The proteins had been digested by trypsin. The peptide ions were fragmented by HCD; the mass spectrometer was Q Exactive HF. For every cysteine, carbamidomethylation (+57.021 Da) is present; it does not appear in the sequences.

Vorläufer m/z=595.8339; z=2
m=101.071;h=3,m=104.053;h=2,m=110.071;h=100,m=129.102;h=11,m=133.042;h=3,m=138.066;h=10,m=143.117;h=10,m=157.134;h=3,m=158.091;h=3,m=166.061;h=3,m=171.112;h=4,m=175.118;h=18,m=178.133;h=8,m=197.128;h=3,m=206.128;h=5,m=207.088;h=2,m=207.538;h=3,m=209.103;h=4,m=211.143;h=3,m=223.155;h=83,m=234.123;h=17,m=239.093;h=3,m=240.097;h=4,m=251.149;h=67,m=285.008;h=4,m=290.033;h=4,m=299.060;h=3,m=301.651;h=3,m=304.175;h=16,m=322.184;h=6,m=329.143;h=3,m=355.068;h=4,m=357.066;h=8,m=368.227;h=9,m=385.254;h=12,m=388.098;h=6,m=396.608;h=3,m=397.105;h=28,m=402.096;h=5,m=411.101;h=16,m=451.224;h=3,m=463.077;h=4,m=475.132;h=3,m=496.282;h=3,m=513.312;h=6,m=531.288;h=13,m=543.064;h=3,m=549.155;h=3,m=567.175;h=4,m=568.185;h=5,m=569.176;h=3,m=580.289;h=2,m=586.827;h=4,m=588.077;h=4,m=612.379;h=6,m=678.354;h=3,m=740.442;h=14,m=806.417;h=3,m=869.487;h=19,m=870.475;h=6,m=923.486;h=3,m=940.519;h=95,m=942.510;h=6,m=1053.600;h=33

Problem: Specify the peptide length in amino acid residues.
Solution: 10 residues in total.

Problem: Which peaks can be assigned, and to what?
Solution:
* 101.071 = imm Q
* 110.071 = imm H
* 158.091 = y1-NH3
* 175.118 = y1
* 211.143 = int. PL
* 223.155 = a2
* 251.149 = b2
* 304.175 = b3-H2O
* 322.184 = b3
* 329.143 = int. AEQ
* 368.227 = y3-NH3
* 385.254 = y3
* 451.224 = b4
* 496.282 = y4-NH3
* 513.312 = y4
* 586.827 = precursor-H2O++
* 612.379 = y5
* 678.354 = b6
* 740.442 = y6
* 806.417 = b7
* 869.487 = y7
* 923.486 = y8-NH3
* 940.519 = y8
* 1053.600 = y9

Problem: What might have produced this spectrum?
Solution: HLAEQVQPLR
Certainty: 0.99
Could also be: none found

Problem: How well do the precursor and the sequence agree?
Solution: Expected m/z 595.8357; deviation -2.9 ppm.

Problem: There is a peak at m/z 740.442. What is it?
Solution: m/z 740.442 = y6; the last 6 residues (QVQPLR), charge 1+.